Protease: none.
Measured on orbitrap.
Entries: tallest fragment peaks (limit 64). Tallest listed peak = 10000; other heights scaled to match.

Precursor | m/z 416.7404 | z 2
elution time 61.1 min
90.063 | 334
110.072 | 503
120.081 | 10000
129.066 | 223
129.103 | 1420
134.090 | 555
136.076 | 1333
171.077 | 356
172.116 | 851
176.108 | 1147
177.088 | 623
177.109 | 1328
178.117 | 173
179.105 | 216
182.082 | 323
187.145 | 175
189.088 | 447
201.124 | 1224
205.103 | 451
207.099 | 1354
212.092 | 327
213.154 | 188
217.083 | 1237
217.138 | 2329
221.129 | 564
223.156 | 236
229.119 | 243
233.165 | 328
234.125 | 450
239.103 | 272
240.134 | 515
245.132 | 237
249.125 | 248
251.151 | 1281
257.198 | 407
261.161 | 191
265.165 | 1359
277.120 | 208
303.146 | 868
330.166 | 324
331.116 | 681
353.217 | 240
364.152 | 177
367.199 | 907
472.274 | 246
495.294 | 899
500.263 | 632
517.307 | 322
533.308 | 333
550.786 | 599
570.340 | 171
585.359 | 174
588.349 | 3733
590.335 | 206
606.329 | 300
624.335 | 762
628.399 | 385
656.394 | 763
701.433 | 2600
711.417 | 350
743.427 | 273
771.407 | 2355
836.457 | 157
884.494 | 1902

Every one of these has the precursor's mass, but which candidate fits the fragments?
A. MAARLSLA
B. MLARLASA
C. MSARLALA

MLARLASA, choice B.

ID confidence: 99%
Interpreted peaks:
177.088	y2
217.138	a2
245.132	b2
472.274	b4
517.307	y5
570.340	y6-H2O
585.359	b5
588.349	y6
628.399	a6
656.394	b6
701.433	y7
743.427	b7
Likely co-fragmented peptide: FTDLFEKKGY [z=3] - y1 182.082, y2 239.103, b2 249.125, b3 364.152, y3 367.199, y4 495.294, y5 624.335, y6 771.407, y7 884.494